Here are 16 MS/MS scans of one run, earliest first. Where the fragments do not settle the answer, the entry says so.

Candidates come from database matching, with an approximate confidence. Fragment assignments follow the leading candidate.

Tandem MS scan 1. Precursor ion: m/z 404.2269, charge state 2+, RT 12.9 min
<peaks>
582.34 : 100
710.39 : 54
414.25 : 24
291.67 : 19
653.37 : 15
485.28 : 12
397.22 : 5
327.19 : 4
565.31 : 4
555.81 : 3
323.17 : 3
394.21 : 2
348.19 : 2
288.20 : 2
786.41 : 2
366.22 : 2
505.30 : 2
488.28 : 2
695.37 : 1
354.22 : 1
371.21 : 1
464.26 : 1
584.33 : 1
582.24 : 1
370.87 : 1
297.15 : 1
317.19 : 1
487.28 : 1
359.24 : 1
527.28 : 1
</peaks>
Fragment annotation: 582.34 is y6, 710.39 is y8, 414.25 is y4, 291.67 is y6^2+, 653.37 is y7, 485.28 is y5, 397.22 is y4-NH3, 327.19 is y7^2+, 565.31 is y6-NH3, 323.17 is b4, 394.21 is b5, 366.22 is a5, 297.15 is int. GAPA, 317.19 is y3
Likeliest peptide: PGAPAPAAR, firm
Calculated monoisotopic mass: 806.4399 Da | Error: -0.8 ppm | Intensity explained: 91% | Backbone bonds with an ion: 6 of 8 | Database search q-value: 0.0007 | Stretches of unproven order: A7-R9

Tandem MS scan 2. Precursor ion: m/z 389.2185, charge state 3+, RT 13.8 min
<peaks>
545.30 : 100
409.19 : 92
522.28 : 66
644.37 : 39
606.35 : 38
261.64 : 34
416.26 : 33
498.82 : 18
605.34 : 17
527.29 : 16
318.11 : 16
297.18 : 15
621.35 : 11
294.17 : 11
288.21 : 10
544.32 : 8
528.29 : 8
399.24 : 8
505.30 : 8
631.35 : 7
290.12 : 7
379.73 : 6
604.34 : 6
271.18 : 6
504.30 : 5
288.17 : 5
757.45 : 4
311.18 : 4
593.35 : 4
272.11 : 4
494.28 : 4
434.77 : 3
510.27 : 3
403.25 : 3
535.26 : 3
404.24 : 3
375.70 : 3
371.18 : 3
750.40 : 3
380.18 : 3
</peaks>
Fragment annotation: 545.30 is y4, 409.19 is b3, 522.28 is b4, 644.37 is y5, 261.64 is b4^2+, 416.26 is y3, 527.29 is y4-H2O, 621.35 is b5, 294.17 is b2, 399.24 is y3-NH3, 271.18 is y2-NH3, 757.45 is y6, 311.18 is b5^2+, 593.35 is a5, 494.28 is a4, 375.70 is b6^2+
Likeliest peptide: RHDLVEQLR, firm
Calculated monoisotopic mass: 1164.6364 Da | Error: -2.3 ppm | Intensity explained: 68% | Backbone bonds with an ion: 5 of 8 | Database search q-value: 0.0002 | Stretches of unproven order: R1-H2, Q7-R9

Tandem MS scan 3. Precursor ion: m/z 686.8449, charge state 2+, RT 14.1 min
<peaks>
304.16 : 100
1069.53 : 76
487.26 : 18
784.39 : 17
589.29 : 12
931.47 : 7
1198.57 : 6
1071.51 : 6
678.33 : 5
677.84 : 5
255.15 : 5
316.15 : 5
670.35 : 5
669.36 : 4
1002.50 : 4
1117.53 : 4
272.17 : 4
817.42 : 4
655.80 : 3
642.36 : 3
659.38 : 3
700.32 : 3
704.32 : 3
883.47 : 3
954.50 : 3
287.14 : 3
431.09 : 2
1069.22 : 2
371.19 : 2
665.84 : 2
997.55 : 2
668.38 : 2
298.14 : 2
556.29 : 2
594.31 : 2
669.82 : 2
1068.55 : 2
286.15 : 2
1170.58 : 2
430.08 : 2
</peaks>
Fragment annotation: 304.16 is y2, 1069.53 is b10, 487.26 is y8^2+, 784.39 is b7, 589.29 is y5, 1198.57 is b11, 1071.51 is y9-NH3, 678.33 is precursor-NH3^2+, 677.84 is precursor-H2O^2+, 669.36 is b6, 817.42 is y7, 704.32 is y6, 883.47 is b8, 954.50 is b9, 287.14 is y2-NH3, 556.29 is b5, 594.31 is y10^2+, 286.15 is y2-H2O, 1170.58 is y10-NH3
Likeliest peptide: GQVN[Deamidated]RIDVADER, firm
Calculated monoisotopic mass: 1371.6743 Da | Error: +0.7 ppm | Intensity explained: 80% | Backbone bonds with an ion: 9 of 11 | Stretches of unproven order: G1-Q2, V3-N4

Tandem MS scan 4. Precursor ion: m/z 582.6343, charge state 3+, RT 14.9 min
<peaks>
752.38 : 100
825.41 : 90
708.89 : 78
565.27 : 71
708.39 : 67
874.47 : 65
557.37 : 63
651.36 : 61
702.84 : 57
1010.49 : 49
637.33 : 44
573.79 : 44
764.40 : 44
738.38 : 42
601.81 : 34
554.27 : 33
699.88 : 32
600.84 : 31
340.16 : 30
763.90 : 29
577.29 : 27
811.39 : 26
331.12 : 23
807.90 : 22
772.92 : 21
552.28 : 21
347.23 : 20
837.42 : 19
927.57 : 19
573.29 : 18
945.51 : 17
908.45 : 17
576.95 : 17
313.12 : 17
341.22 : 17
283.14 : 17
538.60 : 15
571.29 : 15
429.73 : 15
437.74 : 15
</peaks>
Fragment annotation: 708.89 is y12^2+ iso1, 708.39 is y12^2+, 557.37 is y5, 651.36 is y11^2+, 764.40 is y13-NH3^2+ iso1, 699.88 is y12-NH3^2+, 600.84 is y10^2+, 763.90 is y13-NH3^2+, 331.12 is b3, 347.23 is y3, 313.12 is b3-H2O
Likeliest peptide: SN[Deamidated]QNTC[Carbamidomethyl]LNQKPIISK, fair; SNQ[Deamidated]NTC[Carbamidomethyl]LNQKPIISK, speculative
Localization is not certain.

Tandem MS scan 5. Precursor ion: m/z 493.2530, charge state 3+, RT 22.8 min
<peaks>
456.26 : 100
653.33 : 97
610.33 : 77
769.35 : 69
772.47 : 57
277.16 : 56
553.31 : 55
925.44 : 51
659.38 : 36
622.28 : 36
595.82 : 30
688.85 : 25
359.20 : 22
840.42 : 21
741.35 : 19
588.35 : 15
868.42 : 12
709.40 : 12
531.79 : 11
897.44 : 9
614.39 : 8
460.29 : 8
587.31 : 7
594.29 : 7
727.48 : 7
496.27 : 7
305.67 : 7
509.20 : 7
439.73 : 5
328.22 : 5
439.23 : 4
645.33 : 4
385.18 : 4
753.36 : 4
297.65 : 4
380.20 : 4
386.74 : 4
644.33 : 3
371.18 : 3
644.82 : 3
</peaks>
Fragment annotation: none made
Likeliest peptide: no confident match

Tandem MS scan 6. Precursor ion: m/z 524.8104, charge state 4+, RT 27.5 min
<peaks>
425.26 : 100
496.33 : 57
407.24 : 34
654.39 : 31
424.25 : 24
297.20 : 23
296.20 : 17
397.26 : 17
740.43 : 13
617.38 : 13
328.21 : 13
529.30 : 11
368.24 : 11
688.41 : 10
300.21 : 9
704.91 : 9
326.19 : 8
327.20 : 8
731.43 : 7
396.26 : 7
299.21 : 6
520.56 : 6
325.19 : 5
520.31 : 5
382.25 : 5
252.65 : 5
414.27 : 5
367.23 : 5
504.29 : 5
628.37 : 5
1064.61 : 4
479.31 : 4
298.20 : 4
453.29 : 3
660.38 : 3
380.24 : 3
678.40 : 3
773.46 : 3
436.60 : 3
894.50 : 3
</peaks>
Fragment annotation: 407.24 is b4, 654.39 is y12^2+, 740.43 is y14^2+, 617.38 is b6, 529.30 is y5, 688.41 is b7, 704.91 is y13^2+, 731.43 is y14-H2O^2+, 396.26 is y4-H2O, 520.56 is precursor-NH3^4+, 520.31 is precursor-H2O^4+, 252.65 is b5^2+, 414.27 is y4, 367.23 is int. VIGP, 504.29 is b5, 628.37 is y6, 678.40 is b13^2+, 436.60 is y12^3+
Likeliest peptide: HVIGPIATPDRVVLVN[Deamidated]GLPK, good
Calculated monoisotopic mass: 2095.2154 Da | Error: -1.4 ppm | Intensity explained: 35% | Backbone bonds with an ion: 9 of 19 | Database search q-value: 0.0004 | Stretches of unproven order: H1-G4, P9-V13, G17-K20

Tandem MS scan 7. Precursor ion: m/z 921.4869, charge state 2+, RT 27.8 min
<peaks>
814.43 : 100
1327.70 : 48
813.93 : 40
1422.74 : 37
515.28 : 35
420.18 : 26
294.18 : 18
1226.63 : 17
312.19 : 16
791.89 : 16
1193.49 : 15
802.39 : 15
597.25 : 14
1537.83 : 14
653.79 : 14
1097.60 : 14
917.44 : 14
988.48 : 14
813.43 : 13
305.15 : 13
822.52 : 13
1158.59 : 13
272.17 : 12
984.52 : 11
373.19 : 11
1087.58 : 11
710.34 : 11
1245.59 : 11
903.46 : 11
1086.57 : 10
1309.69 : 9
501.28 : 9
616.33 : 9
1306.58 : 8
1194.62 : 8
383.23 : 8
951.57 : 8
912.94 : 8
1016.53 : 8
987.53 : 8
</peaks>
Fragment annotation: 1327.70 is b13, 515.28 is y5, 294.18 is int. TPI-H2O, 1226.63 is b12, 312.19 is int. TPI, 1537.83 is b15, 1097.60 is b11, 305.15 is y3, 984.52 is b10, 373.19 is b4, 1309.69 is b13-H2O, 501.28 is b5, 616.33 is y6, 383.23 is int. PITA
Likeliest peptide: GLMAKPSGEIIETPITAN, good
Calculated monoisotopic mass: 1840.9605 Da | Error: -0.7 ppm | Intensity explained: 34% | Backbone bonds with an ion: 7 of 17 | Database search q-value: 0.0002 | Stretches of unproven order: G1-A4, P6-I10, P14-I15, T16-N18

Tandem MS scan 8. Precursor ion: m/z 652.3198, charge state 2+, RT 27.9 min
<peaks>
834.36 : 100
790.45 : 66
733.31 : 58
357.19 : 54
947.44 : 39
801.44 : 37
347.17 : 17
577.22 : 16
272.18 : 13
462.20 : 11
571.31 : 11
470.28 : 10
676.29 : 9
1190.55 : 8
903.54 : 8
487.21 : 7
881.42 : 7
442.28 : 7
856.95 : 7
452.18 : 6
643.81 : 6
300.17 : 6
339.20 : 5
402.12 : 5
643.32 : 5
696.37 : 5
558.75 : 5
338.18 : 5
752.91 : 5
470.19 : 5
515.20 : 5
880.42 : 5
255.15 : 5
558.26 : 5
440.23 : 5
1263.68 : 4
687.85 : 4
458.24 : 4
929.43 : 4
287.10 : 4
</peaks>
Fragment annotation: 834.36 is y8, 733.31 is y7, 357.19 is b3, 947.44 is y9, 347.17 is y3, 577.22 is y5, 272.18 is int. WL-CO, 462.20 is y4, 470.28 is b4, 676.29 is y6, 1190.55 is y11, 442.28 is a4, 300.17 is int. WL, 558.75 is y10-NH3^2+, 558.26 is y10-H2O^2+, 458.24 is int. GWLT, 929.43 is y9-H2O
Likeliest peptide: LGWLTGVDDN[Deamidated]GR, good
Calculated monoisotopic mass: 1302.6204 Da | Error: +3.5 ppm | Intensity explained: 62% | Backbone bonds with an ion: 8 of 11 | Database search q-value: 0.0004 | Stretches of unproven order: G2-W3, N10-R12

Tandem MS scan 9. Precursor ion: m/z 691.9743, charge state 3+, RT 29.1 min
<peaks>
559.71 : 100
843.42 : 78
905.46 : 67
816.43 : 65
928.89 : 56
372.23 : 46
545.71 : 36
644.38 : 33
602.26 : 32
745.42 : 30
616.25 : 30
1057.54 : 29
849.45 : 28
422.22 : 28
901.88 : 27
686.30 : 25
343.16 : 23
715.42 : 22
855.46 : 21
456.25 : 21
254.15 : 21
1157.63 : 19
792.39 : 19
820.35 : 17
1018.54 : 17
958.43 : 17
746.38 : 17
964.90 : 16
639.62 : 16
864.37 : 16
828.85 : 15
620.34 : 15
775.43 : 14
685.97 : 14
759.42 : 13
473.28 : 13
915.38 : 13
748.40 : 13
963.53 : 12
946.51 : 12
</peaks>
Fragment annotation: 843.42 is y9, 422.22 is y9^2+, 901.88 is y16^2+, 686.30 is precursor-NH3^3+, 343.16 is int. AEAA, 254.15 is b3-H2O, 820.35 is y15^2+, 958.43 is y17^2+, 685.97 is precursor-H2O^3+
Likeliest peptide: GTLYDSWQEIPGAEAAEAK and a calcium ion in place of two protons (+37.947 Da), position not fixed by the fragments, tentative

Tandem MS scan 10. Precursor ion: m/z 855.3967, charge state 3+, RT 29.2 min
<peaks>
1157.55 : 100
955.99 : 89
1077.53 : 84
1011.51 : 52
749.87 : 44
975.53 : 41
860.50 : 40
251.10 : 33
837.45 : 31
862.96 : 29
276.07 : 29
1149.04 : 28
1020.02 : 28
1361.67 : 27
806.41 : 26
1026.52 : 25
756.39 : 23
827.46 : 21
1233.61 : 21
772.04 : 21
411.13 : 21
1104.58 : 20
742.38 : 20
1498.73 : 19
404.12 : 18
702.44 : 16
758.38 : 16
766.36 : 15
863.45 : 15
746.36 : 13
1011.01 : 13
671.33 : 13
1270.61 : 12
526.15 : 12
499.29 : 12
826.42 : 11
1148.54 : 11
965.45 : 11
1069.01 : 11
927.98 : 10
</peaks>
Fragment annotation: 1157.55 is y20^2+, 955.99 is y17^2+, 1077.53 is y19^2+, 1011.51 is y18-NH3^2+, 749.87 is y13^2+, 975.53 is y9, 860.50 is y8, 251.10 is b2, 862.96 is y15^2+, 276.07 is int. C[Carbamidomethyl]D, 1149.04 is y20-NH3^2+, 1020.02 is y18^2+, 1361.67 is y12, 806.41 is y14^2+, 1233.61 is y11, 772.04 is y20^3+, 411.13 is b3, 1104.58 is y10, 1498.73 is y13, 404.12 is int. C[Carbamidomethyl]DQ, 702.44 is y6, 1011.01 is y18-H2O^2+, 526.15 is b4, 1148.54 is y20-H2O^2+, 1069.01 is y19-NH3^2+
Likeliest peptide: SYC[Carbamidomethyl]DQGELLHQEEN[Deamidated]GTGMLLLR, firm
Calculated monoisotopic mass: 2563.1683 Da | Error: -0.0 ppm | Intensity explained: 77% | Backbone bonds with an ion: 13 of 21 | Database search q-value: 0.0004 | Stretches of unproven order: S1-Y2, G6-E7, G15-T16, G17-R22

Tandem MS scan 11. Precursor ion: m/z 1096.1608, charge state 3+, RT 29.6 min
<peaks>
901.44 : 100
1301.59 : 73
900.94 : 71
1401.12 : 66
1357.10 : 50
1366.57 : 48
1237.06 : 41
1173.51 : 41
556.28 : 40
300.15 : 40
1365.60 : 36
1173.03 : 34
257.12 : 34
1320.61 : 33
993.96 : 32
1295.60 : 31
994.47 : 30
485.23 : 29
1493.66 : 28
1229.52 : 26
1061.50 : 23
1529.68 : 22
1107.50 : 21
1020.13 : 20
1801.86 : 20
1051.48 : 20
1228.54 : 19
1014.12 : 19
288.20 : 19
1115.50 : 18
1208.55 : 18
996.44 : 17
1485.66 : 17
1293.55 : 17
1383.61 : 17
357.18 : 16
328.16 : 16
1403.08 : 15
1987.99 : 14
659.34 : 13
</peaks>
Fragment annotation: 901.44 is y15^2+ iso1, 1301.59 is y22^2+, 900.94 is y15^2+, 1401.12 is y24^2+, 1357.10 is y23-NH3^2+, 1237.06 is y21^2+, 556.28 is b6, 300.15 is b3, 1365.60 is y23^2+, 1173.03 is y20^2+, 257.12 is int. AGQ, 993.96 is y17^2+, 1295.60 is y10, 485.23 is b5, 1493.66 is y26^2+, 1061.50 is y8, 1051.48 is y18^2+, 1228.54 is y21-NH3^2+, 288.20 is y2, 1115.50 is y19^2+, 1208.55 is y9, 357.18 is b4, 328.16 is int. QAQ, 659.34 is y5
Likeliest peptide: DLAGQAQEQDQDGEPASHLSFSEWQNELR selected as M+1, firm
Calculated monoisotopic mass: 3284.4606 Da | Intensity explained: 70% | Backbone bonds with an ion: 16 of 28 | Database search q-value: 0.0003 | Stretches of unproven order: D1-A3, G13-E14, P15-L19, S22-W24, Q25-E27, L28-R29

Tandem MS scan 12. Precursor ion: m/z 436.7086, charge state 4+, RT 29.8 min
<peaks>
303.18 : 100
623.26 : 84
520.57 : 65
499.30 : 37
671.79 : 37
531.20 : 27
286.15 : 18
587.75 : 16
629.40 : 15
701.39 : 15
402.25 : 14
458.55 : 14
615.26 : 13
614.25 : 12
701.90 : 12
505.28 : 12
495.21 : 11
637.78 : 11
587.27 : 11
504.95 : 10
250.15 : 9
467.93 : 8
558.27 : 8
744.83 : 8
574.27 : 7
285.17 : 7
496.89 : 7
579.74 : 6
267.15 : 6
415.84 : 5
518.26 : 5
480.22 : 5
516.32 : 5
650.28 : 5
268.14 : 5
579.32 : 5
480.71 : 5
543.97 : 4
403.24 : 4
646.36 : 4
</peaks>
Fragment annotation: none made
Likeliest peptide: none found

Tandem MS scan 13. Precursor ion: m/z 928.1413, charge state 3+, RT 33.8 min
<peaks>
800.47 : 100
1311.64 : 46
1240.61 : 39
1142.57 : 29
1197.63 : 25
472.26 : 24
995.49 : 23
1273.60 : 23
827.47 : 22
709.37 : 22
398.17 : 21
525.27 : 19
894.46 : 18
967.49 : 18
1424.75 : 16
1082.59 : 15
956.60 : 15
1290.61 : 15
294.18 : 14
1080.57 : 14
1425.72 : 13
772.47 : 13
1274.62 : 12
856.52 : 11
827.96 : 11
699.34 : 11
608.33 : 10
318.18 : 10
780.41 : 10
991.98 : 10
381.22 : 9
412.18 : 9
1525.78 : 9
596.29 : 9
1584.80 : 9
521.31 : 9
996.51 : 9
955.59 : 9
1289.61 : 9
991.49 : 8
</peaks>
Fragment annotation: 800.47 is b8, 1142.57 is y10, 1197.63 is b12, 995.49 is y9, 1273.60 is y11, 709.37 is y6, 398.17 is int. PAND, 894.46 is y8, 1082.59 is b11, 294.18 is y2, 772.47 is a8, 780.41 is y7, 1584.80 is y14, 521.31 is y4, 991.49 is y18^2+
Likeliest peptide: RVASSSLVPANDPTLMFTNAGMVQFK selected as M+1, good
Calculated monoisotopic mass: 2780.3990 Da | Intensity explained: 47% | Backbone bonds with an ion: 11 of 25 | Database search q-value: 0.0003 | Stretches of unproven order: R1-V8, P9-N11, P13-L15, G21-M22, V23-Q24, F25-K26

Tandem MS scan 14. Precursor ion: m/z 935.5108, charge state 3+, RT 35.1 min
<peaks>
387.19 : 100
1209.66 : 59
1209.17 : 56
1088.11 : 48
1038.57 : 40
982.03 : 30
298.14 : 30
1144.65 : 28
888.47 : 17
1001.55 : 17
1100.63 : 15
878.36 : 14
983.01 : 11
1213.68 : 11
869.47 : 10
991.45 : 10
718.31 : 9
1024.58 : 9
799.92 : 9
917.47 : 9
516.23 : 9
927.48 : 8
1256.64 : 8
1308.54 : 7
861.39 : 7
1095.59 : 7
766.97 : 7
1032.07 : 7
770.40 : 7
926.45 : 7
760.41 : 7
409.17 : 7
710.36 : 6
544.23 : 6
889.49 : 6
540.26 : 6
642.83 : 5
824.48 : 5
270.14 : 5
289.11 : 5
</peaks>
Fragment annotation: 387.19 is y4, 1209.17 is b22^2+, 1088.11 is b20^2+, 1038.57 is b19^2+, 982.03 is b18^2+, 298.14 is int. PAE, 1144.65 is b21^2+, 516.23 is y5, 766.97 is b14^2+, 824.48 is b15^2+
Likeliest peptide: LKQIGEALRPAEIIDADELVLEPEAA selected as M+1, good
Calculated monoisotopic mass: 2802.5015 Da | Intensity explained: 53% | Backbone bonds with an ion: 7 of 25 | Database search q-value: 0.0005 | Stretches of unproven order: L1-I14, A16-E18, P23-A26

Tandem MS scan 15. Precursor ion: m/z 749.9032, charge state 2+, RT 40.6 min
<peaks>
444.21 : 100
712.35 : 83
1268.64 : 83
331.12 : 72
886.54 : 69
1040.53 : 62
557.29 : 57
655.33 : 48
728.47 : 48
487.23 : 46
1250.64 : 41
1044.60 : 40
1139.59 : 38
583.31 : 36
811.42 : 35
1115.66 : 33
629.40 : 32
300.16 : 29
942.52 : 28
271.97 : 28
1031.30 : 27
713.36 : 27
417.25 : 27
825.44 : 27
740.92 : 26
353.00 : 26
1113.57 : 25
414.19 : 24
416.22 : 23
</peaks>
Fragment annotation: 444.21 is b5, 1268.64 is b13, 331.12 is b4, 1040.53 is b11, 557.29 is b6, 655.33 is int. PLSEVE, 1250.64 is b13-H2O, 1139.59 is b12, 942.52 is y9
Likeliest peptide: SGGEIIGPLSEVEVL, good
Calculated monoisotopic mass: 1497.7926 Da | Error: -0.5 ppm | Intensity explained: 43% | Backbone bonds with an ion: 6 of 14 | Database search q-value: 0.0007 | Stretches of unproven order: S1-E4, G7-E11, V14-L15

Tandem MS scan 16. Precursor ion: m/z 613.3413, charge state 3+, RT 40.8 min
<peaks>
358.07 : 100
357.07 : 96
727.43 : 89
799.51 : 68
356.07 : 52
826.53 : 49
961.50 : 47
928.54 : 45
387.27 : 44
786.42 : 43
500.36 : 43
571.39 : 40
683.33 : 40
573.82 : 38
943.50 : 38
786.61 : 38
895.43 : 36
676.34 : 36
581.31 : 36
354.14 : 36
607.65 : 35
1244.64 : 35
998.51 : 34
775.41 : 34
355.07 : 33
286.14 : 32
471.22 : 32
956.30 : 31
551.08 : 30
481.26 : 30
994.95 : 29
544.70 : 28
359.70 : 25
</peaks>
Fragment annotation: 799.51 is y7, 928.54 is y8, 387.27 is y3, 500.36 is y4, 571.39 is y5, 354.14 is b4-H2O, 471.22 is b5
Likeliest peptide: EQGGVPLEVEDLALLVR selected as M+1, good
Calculated monoisotopic mass: 1835.9993 Da | Intensity explained: 22% | Backbone bonds with an ion: 6 of 16 | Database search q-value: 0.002 | Stretches of unproven order: E1-V5, P6-V9, D11-L12, L15-R17

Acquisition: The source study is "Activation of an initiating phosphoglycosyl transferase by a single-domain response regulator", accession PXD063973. The sample analysed here came from Myxococcus xanthus DK 1622. Recorded for this sample: strain: DK1622 background; material: cells. The proteins underwent trypsin digestion. Measured on Orbitrap Exploris 480 (HCD).